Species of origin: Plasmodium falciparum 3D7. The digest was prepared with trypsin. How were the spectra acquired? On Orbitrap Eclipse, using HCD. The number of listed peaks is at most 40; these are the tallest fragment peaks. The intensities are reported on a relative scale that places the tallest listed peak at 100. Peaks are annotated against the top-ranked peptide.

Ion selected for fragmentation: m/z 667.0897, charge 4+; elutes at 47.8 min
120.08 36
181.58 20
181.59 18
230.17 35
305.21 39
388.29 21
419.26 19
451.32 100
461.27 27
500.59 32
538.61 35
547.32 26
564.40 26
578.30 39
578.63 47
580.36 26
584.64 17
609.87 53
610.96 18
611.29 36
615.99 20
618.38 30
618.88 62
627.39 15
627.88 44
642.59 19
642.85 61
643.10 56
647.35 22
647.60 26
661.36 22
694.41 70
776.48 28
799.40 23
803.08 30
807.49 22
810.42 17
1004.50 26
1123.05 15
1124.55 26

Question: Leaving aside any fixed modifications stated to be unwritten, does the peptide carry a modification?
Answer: Yes, the peptide bears a TMTpro tag on the N-terminus, phosphorylation on S10 and a TMTpro tag on K16.

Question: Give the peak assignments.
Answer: [(451.32, "y1"), (580.36, "y2"), (694.41, "y3"), (807.49, "y4"), (419.26, "b1"), (547.32, "b2"), (661.36, "b3"), (1004.50, "b6"), (642.59, "prec-H3PO4^4+"), (120.08, "imm. F"), (305.21, "intact tag")]

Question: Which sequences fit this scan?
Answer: {"[TMTpro]-NQNVEDRRNS[Phospho]NFINEK[TMTpro]": "confident, 99%"}

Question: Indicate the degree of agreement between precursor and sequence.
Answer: With a calculated m/z of 667.0889, the error comes to +1.1 ppm.

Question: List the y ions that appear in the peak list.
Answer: y1, y2, y3 and y4.

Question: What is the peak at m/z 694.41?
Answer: The peak at m/z 694.41 comes from y3, that is, the last 3 residues (NEK), charge 1+.

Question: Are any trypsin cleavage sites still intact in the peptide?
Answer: The chain stayed uncut after R7 and R8, which makes 2.